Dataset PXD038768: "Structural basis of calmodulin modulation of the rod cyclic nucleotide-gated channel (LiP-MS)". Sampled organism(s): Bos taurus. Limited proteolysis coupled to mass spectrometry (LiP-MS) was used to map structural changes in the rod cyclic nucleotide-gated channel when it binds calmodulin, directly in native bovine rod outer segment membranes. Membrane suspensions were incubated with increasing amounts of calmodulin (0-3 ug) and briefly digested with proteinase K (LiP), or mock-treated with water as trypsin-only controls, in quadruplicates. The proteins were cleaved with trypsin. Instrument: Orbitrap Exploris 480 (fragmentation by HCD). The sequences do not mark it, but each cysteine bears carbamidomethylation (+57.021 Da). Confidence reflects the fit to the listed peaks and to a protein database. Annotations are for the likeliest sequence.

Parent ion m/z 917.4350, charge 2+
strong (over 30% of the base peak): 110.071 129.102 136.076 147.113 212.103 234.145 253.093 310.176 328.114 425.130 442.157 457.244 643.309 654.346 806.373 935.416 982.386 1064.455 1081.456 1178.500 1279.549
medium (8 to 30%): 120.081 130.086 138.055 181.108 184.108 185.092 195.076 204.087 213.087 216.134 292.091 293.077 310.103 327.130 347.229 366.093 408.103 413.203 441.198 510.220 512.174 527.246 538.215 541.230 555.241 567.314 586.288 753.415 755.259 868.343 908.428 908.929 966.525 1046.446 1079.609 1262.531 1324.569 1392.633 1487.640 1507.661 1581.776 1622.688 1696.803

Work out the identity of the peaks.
{"y1 +K": 147.113, "y2 +S": 234.145, "y3 +I": 347.229, "y5 +GY": 567.314, "y6 +S": 654.346, "y7 +V": 753.415, "y9 +NV": 966.525, "y10 +I": 1079.609, "y15": 1581.776, "y16 +D": 1696.803, "b2 +HD": 253.093, "b5 +SGD": 512.174, "b7 +QD": 755.259, "b8 +I": 868.343, "b9 +N": 982.386, "b10 +V": 1081.456, "b10^2": 541.230, "b13 +VSG": 1324.569, "b14 +Y": 1487.640, "y1-18": 129.102, "y1-17": 130.086, "y2-18": 216.134, "precursor-18^2": 908.428, "precursor-17^2": 908.929, "imm H": 110.071, "imm Y": 136.076}

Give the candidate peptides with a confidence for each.
HDSGDQDINVVSGYISK - secure

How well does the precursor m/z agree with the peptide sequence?
The error is +0.8 ppm relative to the theoretical m/z of 917.4343.

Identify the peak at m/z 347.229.
The m/z 347.229 peak is y3, meaning the last 3 residues (ISK), charge 1+.

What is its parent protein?
5'-nucleotidase (NT5E, Q05927), residues 518 to 534.

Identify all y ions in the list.
y1, y2, y3, y5, y6, y7, y9, y10, y15 and y16.